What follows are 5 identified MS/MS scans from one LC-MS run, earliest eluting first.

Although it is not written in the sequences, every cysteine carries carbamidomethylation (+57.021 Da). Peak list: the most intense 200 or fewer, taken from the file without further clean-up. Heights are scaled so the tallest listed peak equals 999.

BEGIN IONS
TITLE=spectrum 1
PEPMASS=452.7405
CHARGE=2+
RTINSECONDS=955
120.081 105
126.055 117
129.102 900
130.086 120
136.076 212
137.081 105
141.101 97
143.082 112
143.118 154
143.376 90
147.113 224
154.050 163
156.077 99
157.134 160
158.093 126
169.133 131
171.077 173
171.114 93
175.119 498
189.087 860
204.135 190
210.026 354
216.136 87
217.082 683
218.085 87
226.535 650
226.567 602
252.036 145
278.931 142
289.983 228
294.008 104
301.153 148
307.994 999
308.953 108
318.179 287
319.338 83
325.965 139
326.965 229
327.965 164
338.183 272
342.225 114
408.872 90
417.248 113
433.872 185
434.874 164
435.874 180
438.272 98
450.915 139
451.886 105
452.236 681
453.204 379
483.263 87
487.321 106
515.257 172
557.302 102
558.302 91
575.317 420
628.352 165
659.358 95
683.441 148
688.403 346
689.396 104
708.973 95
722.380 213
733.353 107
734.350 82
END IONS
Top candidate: SELGTVNGK
Estimated probability: 99%
Close rivals: none
Mods: none
Bond coverage: 6 of 8
Interpreted peaks: 129.102: y1-H2O, 130.086: y1-NH3, 147.113: y1, 189.087: a2, 204.135: y2, 217.082: b2, 218.085: b2 isotope, 301.153: y3-NH3, 318.179: y3, 417.248: y4, 557.302: y6-H2O, 575.317: y6, 688.403: y7

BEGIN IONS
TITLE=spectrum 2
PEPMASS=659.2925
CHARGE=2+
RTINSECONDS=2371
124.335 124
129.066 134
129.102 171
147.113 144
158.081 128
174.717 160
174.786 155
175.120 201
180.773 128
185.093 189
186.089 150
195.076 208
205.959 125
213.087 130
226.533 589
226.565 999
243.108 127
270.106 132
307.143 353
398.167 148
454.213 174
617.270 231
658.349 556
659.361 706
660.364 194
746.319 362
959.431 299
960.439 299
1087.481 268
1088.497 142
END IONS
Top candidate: ETGAGGVEYFCK
Estimated probability: 99%
Close rivals: none
Mods: only the fixed ones
Bond coverage: 7 of 11
Protein match: Transcription regulator (FOMPIDRAFT_38562, S8FH70)
Interpreted peaks: 129.102: y1-H2O, 147.113: y1, 186.089: int. GAG, 213.087: b2-H2O, 243.108: int. GAGG, 270.106: b3-H2O, 307.143: y2, 398.167: b5-H2O, 454.213: y3, 617.270: y4, 746.319: y5, 959.431: y8, 960.439: y8 isotope, 1087.481: y10

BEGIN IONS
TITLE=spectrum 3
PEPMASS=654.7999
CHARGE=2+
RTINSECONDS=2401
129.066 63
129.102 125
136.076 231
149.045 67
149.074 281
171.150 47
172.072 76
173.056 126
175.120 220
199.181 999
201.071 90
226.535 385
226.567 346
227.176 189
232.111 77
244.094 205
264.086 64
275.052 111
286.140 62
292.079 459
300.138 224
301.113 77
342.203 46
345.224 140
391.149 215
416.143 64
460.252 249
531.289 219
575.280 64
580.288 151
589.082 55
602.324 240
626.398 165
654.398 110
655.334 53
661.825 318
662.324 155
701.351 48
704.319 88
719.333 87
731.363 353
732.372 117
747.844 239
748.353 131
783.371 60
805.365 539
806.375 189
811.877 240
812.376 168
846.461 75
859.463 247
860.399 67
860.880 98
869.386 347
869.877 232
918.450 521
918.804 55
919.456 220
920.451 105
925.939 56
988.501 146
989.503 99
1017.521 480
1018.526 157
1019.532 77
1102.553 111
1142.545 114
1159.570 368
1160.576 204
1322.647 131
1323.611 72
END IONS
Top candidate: MCVITEDGVER
Estimated probability: 99%
Close rivals: none
Mods: only the fixed ones
Bond coverage: 7 of 10
Interpreted peaks: 175.120: y1, 264.086: a2, 286.140: int. GVE, 292.079: b2, 391.149: b3, 460.252: y4, 575.280: y5, 704.319: y6, 805.365: y7, 806.375: y7 isotope, 918.450: y8, 919.456: y8 isotope, 920.451: y8 2nd isotope, 1017.521: y9, 1018.526: y9 isotope, 1019.532: y9 2nd isotope
Probable second peptide in the scan: LLDGAGDYGNEKEAGEGLR, charge 3, m/z 655.32; its peaks: 227.176: b2, 342.203: b3, 345.224: y3, 531.289: y5, 602.324: y6, 859.463: y8, 988.501: y9, 1102.553: y10, 1159.570: y11

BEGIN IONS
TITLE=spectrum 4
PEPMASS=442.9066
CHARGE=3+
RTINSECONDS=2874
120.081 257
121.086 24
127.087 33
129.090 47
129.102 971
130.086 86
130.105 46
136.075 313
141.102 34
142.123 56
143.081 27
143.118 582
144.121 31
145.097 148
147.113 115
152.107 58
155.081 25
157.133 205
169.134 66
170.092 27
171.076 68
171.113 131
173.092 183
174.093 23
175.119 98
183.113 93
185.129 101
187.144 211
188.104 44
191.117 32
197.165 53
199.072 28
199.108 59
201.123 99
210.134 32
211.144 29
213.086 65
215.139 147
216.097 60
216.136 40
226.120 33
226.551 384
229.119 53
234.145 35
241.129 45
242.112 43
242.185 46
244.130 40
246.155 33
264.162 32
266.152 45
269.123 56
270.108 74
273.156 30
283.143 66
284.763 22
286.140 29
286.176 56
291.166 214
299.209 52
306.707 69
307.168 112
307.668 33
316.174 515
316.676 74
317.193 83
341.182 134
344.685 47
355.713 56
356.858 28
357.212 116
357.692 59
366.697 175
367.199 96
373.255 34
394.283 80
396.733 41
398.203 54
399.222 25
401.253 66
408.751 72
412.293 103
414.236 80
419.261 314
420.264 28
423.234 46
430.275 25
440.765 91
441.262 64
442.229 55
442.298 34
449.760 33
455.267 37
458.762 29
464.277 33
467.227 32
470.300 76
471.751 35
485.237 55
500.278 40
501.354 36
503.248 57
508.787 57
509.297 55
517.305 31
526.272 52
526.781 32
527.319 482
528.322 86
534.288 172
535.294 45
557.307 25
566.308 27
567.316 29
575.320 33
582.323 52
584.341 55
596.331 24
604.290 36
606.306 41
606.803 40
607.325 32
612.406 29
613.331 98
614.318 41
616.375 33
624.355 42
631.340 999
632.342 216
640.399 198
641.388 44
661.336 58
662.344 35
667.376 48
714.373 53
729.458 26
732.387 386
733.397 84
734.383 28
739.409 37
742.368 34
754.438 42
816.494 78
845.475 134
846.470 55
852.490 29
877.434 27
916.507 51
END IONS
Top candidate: YFAESLDKVVR
Estimated probability: 90%
Close rivals: none
Mods: none
Bond coverage: 8 of 10
Protein match: Aspartate aminotransferase (FOMPIDRAFT_1021172, S8EM07)
Interpreted peaks: 120.081: Imm-F, 121.086: Imm-F isotope, 136.075: Imm-Y, 175.119: y1, 283.143: a2, 373.255: y3, 408.751: y7++, 500.278: y9-NH3++, 501.354: y4, 508.787: y9++, 582.323: y10++, 616.375: y5, 729.458: y6, 816.494: y7

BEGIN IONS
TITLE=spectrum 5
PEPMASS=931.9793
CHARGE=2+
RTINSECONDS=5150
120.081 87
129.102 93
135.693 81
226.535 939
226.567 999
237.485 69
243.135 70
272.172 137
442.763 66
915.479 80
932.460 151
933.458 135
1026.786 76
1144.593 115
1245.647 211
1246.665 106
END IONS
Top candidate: ELFDITQTIDTSGAVPR
Estimated probability: 90%
Close rivals: none
Mods: none
Bond coverage: 5 of 16
Interpreted peaks: 120.081: Imm-F, 243.135: b2, 272.172: y2, 915.479: y9, 1144.593: y11, 1245.647: y12

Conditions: The sample comes from Fomitopsis pinicola. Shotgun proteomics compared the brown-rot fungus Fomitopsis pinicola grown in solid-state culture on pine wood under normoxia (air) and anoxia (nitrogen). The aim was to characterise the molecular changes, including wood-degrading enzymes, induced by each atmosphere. The sample was digested using trypsin. The instrument in this experiment was Orbitrap Exploris 480.